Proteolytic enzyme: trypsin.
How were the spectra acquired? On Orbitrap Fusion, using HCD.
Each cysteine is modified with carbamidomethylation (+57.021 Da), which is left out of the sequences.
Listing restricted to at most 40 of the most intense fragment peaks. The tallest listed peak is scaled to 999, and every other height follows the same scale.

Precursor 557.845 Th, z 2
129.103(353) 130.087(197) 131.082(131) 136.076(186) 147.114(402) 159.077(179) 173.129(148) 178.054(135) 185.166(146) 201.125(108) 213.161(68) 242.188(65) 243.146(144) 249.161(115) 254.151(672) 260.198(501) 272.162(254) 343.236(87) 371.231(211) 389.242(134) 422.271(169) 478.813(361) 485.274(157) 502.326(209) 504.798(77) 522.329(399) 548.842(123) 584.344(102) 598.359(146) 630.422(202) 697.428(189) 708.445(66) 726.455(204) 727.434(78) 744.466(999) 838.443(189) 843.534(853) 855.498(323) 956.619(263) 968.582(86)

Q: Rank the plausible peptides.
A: ASLVNKIELK (confidence 99%)

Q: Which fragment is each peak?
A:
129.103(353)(y1-H2O) 130.087(197)(y1-NH3) 131.082(131)(a2) 136.076(186)(?) 147.114(402)(y1) 159.077(179)(b2) 173.129(148)(internal SL-CO) 178.054(135)(?) 185.166(146)(internal LV-CO) 201.125(108)(internal SL) 213.161(68)(internal LV) 242.188(65)(y2-H2O) 243.146(144)(internal NK) 249.161(115)(?) 254.151(672)(b3-H2O) 260.198(501)(y2) 272.162(254)(b3) 343.236(87)(a4) 371.231(211)(b4) 389.242(134)(y3) 422.271(169)(y7^2) 478.813(361)(y8^2) 485.274(157)(b5) 502.326(209)(y4) 504.798(77)(?) 522.329(399)(y9^2) 548.842(123)(p-H2O^2) 584.344(102)(?) 598.359(146)(?) 630.422(202)(y5) 697.428(189)(?) 708.445(66)(b7-H2O) 726.455(204)(b7) 727.434(78)(y6-NH3) 744.466(999)(y6) 838.443(189)(?) 843.534(853)(y7) 855.498(323)(b8) 956.619(263)(y8) 968.582(86)(b9)

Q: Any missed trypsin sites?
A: 1 found, after K6.

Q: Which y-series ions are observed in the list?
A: y1, y2, y3, y4, y5, y6, y7, y8 and y9.